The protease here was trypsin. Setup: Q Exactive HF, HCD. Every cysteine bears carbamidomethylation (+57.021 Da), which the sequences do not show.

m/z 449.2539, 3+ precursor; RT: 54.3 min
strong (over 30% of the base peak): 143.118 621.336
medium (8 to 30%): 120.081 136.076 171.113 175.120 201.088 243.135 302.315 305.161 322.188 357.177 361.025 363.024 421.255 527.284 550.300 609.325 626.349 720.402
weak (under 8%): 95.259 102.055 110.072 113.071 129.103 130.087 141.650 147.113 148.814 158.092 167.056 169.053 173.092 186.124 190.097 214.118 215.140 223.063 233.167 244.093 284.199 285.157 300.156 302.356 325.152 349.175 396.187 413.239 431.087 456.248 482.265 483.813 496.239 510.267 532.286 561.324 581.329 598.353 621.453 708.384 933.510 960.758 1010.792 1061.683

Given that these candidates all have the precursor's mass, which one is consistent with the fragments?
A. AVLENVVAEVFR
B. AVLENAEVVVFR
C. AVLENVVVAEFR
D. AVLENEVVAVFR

(A)

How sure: very high
Peaks accounted for: imm. E = 102.06 | imm. F = 120.08 | a2 = 143.12 | y1-NH3 = 158.09 | b2 = 171.11 | internal AE-CO = 173.09 | y1 = 175.12 | internal NV-CO = 186.12 | internal AE = 201.09 | internal NV = 214.12 | internal LE-CO = 215.14 | internal LE = 243.14 | internal EN = 244.09 | b3 = 284.20 | internal VAE = 300.16 | y2-NH3 = 305.16 | y2 = 322.19 | internal LEN = 357.18 | b4 = 413.24 | y3 = 421.26 | internal VLEN = 456.25 | b5 = 527.28 | y4-H2O = 532.29 | y4 = 550.30 | a6 = 598.35 | b6-NH3 = 609.33 | y5 = 621.34 | b6 = 626.35 | b7-NH3 = 708.38 | y6 = 720.40 | y8 = 933.51